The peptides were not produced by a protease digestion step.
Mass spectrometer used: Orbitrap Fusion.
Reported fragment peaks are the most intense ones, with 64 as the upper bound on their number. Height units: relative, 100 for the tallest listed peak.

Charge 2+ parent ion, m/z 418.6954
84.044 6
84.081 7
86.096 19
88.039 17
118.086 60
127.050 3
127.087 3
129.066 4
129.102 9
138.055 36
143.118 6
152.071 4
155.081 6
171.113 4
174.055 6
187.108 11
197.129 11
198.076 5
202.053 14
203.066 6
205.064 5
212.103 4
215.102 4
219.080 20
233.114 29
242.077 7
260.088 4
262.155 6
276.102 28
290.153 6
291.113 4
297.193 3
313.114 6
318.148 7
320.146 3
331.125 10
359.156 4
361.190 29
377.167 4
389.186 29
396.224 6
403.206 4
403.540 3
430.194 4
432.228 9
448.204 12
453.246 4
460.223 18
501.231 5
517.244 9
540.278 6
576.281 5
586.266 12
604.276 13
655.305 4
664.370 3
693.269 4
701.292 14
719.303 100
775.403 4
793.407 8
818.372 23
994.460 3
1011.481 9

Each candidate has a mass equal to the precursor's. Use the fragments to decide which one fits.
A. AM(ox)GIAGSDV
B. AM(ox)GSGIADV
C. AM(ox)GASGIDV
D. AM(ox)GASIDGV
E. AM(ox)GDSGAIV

A, AM(ox)GIAGSDV. b and y ions that find a matching peak: 12 for A, 6 for B, 6 for C, 4 for D and 4 for E.

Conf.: 99%
Fragment assignments:
- L/I immonium, 86.096
- D immonium, 88.039
- y1, 118.086
- internal AG, 129.066
- internal GI-CO, 143.118
- b2-CH4SO, 155.081
- internal GI, 171.113
- internal SD, 203.066
- internal M(ox)G, 205.064
- b3-CH4SO, 212.103
- y2-H2O, 215.102
- b2, 219.080
- y2, 233.114
- internal GSD-H2O, 242.077
- internal GSD, 260.088
- b3, 276.102
- internal M(ox)GI, 318.148
- y3, 320.146
- internal AGSD, 331.125
- y4-H2O, 359.156
- a4, 361.190
- y4, 377.167
- b4, 389.186
- b5-CH4SO, 396.224
- y5-H2O, 430.194
- a5, 432.228
- y5, 448.204
- b6-CH4SO, 453.246
- b5, 460.223
- b6, 517.244
- b7-CH4SO, 540.278
- a7, 576.281
- b7-H2O, 586.266
- b7, 604.276
- b8-CH4SO, 655.305
- b8-H2O, 701.292
- b8, 719.303